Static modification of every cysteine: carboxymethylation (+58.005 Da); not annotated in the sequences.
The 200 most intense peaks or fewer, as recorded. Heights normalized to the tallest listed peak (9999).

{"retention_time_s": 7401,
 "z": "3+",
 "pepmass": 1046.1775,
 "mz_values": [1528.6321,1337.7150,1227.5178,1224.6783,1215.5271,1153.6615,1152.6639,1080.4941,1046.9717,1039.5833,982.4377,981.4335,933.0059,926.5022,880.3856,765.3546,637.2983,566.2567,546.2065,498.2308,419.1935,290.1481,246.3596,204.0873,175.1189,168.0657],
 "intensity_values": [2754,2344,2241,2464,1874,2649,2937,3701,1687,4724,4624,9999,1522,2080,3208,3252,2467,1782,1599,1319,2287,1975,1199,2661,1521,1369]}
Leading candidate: AKLQELENLIANLGTGDEM[Oxidation]VTDQAFEDR
Match confidence: 0.99
Mods: oxidation on M19
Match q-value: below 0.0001
Peak identities:
| m/z | ion |
|---|---|
| 175.1189 | y1 |
| 290.1481 | y2 |
| 419.1935 | y3 |
| 566.2567 | y4 |
| 637.2983 | y5 |
| 765.3546 | y6 |
| 880.3856 | y7 |
| 981.4335 | y8 |
| 1080.4941 | y9 |
| 1227.5178 | y10 |
| 1528.6321 | y13 |
| 926.5022 | b8 |
| 1039.5833 | b9 |
| 1152.6639 | b10 |
| 982.4377 | y8 13C |
| 1153.6615 | b10 13C |

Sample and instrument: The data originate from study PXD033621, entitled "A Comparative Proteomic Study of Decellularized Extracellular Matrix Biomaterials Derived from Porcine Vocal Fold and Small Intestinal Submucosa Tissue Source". The sample was obtained from Sus scrofa. The sample: material: vocal fold; treatment: decellularized. The enzyme used for digestion was trypsin. The experiment used Orbitrap Fusion as its mass spectrometer.